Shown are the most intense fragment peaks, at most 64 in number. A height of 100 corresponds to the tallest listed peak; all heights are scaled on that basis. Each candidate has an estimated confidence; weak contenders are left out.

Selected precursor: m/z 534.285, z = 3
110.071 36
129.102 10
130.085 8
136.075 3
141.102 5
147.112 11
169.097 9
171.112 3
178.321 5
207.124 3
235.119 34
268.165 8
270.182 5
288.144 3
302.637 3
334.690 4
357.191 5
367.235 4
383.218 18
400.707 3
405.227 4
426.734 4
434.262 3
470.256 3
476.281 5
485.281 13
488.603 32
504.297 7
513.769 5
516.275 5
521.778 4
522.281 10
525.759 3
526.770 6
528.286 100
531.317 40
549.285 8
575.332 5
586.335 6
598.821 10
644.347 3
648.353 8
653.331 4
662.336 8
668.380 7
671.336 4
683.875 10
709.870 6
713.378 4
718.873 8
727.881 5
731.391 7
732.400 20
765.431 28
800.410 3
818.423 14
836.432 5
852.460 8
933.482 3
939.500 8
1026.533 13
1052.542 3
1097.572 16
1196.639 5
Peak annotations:
147.11 → y1 +K
434.26 → y4 +SSL
531.32 → y5 +P
668.38 → y6 +H
334.69 → y6++
765.43 → y7 +P
383.22 → y7++
852.46 → y8 +S
426.73 → y8++
939.50 → y9 +S
470.26 → y9++
1026.53 → y10 +S
513.77 → y10++
1097.57 → y11 +A
549.29 → y11++
1196.64 → y12 +V
598.82 → y12++
648.35 → y13++ +V
683.88 → y14++ +A
732.40 → y15++ +P
488.60 → y15+++
235.12 → b2 +HP
405.23 → b4 +AV
504.30 → b5 +V
575.33 → b6 +A
836.43 → b9 +SSS
933.48 → b10 +P
671.34 → b14++
727.88 → b15++ +L
129.10 → y1-H2O
130.09 → y1-NH3
288.14 → b3-H2O
644.35 → b7-H2O
731.39 → b8-H2O
818.42 → b9-H2O
1052.54 → b11-H2O
526.77 → b11-H2O++
662.34 → b14-H2O++
718.87 → b15-H2O++
207.12 → a2
528.29 → prec-H2O+++
141.10 → internal-PA-CO
169.10 → internal-PA
268.17 → internal-PAV
270.18 → internal-AVV
367.24 → internal-PAVV
110.07 → imm H
Peptide call: HPAVVASSSPHPSSLK [very high]
Molecular formula: C70H113N21O22; Calculated mass: 1599.8369 Da; Bond coverage: 14 of 15; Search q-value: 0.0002; From protein: Ribonuclease H (FGENESH: predicted gene_1.174, A0A0K3C651); Residues: 15-30; Taxon: Rhodotorula toruloides; Measured neutral mass: 1599.833 Da

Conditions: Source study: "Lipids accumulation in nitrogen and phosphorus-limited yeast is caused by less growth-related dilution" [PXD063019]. Species listed for the study: Yarrowia lipolytica and Rhodotorula toruloides. Sample details: strain: IFO0880; material: cells; method: label-free data-dependent acquisition, Orbitrap Fusion Lumos. Enzyme used for proteolysis: trypsin. Fragment ions were generated by HCD.